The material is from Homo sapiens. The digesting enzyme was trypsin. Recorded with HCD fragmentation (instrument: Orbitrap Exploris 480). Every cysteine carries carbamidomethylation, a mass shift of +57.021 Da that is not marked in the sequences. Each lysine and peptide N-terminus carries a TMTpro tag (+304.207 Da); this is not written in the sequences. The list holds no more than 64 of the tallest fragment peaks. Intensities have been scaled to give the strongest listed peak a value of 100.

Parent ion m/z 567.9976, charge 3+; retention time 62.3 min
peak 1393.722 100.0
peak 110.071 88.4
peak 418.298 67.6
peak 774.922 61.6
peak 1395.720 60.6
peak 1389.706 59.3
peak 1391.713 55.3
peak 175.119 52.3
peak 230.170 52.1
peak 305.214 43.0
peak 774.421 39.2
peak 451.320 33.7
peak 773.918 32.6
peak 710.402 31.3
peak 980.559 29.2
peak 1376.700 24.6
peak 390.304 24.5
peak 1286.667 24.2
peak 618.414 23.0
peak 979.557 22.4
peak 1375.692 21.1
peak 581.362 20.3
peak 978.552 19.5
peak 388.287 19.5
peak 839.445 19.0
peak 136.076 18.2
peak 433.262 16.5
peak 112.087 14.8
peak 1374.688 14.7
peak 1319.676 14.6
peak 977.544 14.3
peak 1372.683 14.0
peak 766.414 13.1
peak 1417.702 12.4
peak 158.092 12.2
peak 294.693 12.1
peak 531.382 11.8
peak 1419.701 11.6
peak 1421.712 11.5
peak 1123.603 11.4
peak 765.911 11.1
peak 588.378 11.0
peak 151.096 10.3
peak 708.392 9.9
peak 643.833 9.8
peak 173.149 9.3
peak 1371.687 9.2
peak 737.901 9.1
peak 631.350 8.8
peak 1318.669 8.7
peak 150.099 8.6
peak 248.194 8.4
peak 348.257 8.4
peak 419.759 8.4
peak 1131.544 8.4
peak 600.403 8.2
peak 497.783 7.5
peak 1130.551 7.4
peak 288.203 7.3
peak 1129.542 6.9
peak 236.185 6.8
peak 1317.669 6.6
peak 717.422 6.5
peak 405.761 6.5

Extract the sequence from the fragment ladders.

Since the precursor at m/z 567.9976 has charge 3+, its neutral mass is 1700.971 Da.

y series read C-terminus first; origin at water plus a proton (19.018):
y1 451.320: +432.302 = K(+304.21)
y2 588.378: +137.058 = H
y3 717.422: +129.044 = E
Gap between the last y ion and the whole peptide (MH+): 984.56 = a gap, left open

With a proton (1.007) as the starting point, the b ladder from the N-terminus reads:
b1 418.298: +417.291 = L/I with the terminal +304.21
b2 531.382: +113.084 = L/I
b3 618.414: +87.032 = S

Given the precursor mass, the b ion at 618.414 and the y ion at 717.422 break bonds that are 367.15 apart: a gap, left open

These singly charged ions give only part of the sequence: LLS<gap 367.15>EHK. Mass does not tell L from I, so L stands for either.

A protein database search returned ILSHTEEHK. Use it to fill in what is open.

Gap 367.15 -> HTE (367.149)
The whole peptide comes to 1700.971 Da, against 1700.971 measured.

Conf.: 0.99
Fragment matches: 110.071 (imm(H)) | 294.693 (y2 2+) | 305.214 (tag ion) | 390.304 (a1) | 418.298 (b1) | 419.759 (b5-H2O 2+) | 451.320 (y1) | 531.382 (b2) | 588.378 (y2) | 600.403 (b3-H2O) | 618.414 (b3) | 717.422 (y3)
Further peaks fit a co-eluting peptide: LYEEGSNKR/3 at m/z 568.66, with 175.119 (y1) | 581.362 (b2) | 710.402 (b3) | 839.445 (b4) | 1123.603 (y7) | 1286.667 (y8)